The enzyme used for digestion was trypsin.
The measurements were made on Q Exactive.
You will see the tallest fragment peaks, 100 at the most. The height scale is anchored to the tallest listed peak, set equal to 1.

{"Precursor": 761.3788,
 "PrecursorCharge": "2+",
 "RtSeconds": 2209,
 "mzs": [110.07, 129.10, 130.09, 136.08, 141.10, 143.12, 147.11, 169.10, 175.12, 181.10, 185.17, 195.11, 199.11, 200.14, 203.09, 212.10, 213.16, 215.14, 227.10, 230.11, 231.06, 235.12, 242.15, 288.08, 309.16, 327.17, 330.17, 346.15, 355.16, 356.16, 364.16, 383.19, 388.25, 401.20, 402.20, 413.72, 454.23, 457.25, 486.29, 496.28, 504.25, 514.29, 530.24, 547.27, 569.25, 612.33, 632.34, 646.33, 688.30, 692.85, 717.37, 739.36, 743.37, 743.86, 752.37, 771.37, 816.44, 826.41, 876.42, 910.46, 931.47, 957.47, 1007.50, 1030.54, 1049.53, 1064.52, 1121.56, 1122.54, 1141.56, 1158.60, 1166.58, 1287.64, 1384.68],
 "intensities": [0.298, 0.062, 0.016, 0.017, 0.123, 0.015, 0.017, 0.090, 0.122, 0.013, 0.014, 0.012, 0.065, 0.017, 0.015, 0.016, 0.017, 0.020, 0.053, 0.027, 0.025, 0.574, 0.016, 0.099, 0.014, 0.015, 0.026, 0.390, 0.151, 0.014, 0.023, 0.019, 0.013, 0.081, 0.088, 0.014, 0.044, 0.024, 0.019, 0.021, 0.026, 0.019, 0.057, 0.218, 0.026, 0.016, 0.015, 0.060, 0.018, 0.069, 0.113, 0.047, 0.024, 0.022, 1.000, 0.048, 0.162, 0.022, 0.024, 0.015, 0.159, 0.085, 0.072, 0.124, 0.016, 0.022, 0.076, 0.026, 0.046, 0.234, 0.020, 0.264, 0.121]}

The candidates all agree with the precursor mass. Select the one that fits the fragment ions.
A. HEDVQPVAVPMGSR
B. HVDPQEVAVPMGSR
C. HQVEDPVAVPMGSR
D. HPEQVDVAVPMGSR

Option D, HPEQVDVAVPMGSR. Per candidate, the matched b and y ions number 9 for A, 8 for B, 9 for C and 14 for D.

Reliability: 0.99
Peak assignments: 110.07 immonium H; 175.12 y1; 199.11 int. PE-CO; 227.10 int. PE; 235.12 b2; 346.15 b3-H2O; 355.16 int. PEQ; 364.16 b3; 454.23 int. PEQV; 530.24 y5-NH3; 547.27 y5; 569.25 int. PEQVD; 646.33 y6; 688.30 b6-H2O; 692.85 y13++; 717.37 y7; 752.37 precursor-H2O++; 816.44 y8; 876.42 b8; 931.47 y9; 957.47 b9-H2O; 1030.54 y10; 1141.56 y11-NH3; 1158.60 y11; 1287.64 y12; 1384.68 y13